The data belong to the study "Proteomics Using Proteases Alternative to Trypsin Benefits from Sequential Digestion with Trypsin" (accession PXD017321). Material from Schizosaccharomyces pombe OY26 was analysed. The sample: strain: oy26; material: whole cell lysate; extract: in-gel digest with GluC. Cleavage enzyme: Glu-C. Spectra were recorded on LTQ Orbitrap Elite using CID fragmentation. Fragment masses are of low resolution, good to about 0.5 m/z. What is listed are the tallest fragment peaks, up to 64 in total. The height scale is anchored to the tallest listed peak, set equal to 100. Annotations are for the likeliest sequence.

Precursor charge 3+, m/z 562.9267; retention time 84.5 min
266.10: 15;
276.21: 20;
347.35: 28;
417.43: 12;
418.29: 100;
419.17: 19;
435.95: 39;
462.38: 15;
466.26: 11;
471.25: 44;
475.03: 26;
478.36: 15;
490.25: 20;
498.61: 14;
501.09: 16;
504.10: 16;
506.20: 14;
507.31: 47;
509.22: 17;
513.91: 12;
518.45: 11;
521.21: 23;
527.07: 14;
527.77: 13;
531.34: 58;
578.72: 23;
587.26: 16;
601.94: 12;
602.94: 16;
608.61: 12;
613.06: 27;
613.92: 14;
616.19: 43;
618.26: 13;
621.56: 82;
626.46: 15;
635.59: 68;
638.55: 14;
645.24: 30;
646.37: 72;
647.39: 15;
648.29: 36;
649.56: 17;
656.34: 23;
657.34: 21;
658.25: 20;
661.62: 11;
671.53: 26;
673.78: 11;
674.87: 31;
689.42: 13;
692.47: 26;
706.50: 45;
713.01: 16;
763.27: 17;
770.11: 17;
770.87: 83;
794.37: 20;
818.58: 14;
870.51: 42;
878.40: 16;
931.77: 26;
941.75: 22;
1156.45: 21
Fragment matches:
276.21 → y2
347.35 → y3
418.29 → y4
419.17 → y4 M+1
521.21 → b8^2
531.34 → y5
578.72 → b9^2
626.46 → b10-H2O^2
635.59 → b10^2
646.37 → y6
647.39 → y6 M+1
648.29 → b5
706.50 → b12^2
763.27 → b6
878.40 → b7
1156.45 → b9
Leading candidate: GKEFWDDYDIAAKE (99%)
Chemical formula: C77H107N17O26
Bond coverage: 8 of 13
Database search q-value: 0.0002
From protein: tRNA pseudouridine synthase 1 (pus1, O94396)
Species: Schizosaccharomyces pombe